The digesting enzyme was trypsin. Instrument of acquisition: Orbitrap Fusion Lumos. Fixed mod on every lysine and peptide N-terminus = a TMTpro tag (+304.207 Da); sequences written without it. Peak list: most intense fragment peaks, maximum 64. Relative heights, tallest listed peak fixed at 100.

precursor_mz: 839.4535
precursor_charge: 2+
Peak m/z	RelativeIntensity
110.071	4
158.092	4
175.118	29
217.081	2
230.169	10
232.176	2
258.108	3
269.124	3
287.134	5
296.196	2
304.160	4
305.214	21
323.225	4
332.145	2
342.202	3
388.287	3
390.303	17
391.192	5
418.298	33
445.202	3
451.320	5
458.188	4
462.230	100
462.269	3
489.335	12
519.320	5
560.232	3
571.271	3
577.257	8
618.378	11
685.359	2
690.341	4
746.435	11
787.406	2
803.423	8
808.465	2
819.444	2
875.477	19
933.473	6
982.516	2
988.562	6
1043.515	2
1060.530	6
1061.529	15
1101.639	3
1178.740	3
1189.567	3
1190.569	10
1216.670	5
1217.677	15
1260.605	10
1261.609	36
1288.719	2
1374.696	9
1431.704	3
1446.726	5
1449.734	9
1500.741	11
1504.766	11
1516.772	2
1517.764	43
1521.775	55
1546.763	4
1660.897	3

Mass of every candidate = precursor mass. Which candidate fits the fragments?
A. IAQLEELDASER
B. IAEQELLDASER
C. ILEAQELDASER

Best fit: B
The b and y ion matches total 14 for A, 18 for B and 11 for C.

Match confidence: almost certain
Interpreted peaks: 175.12 y1 +R, 304.16 y2 +E, 391.19 y3 +S, 462.23 y4 +A, 577.26 y5 +D, 690.34 y6 +L, 803.42 y7 +L, 1060.53 y9 +QE, 1189.57 y10 +E, 1260.61 y11 +A, 418.30 b1 +I, 489.34 b2 +A, 618.38 b3 +E, 746.44 b4 +Q, 875.48 b5 +E, 988.56 b6 +L, 1101.64 b7 +L, 1216.67 b8 +D, 158.09 y1-NH3, 287.13 y2-NH3, 445.20 y4-NH3, 560.23 y5-NH3, 390.30 a1, 217.08 int SE, 258.11 int EQ, 342.20 int LLD, 458.19 int AEQE, 305.21 tag ion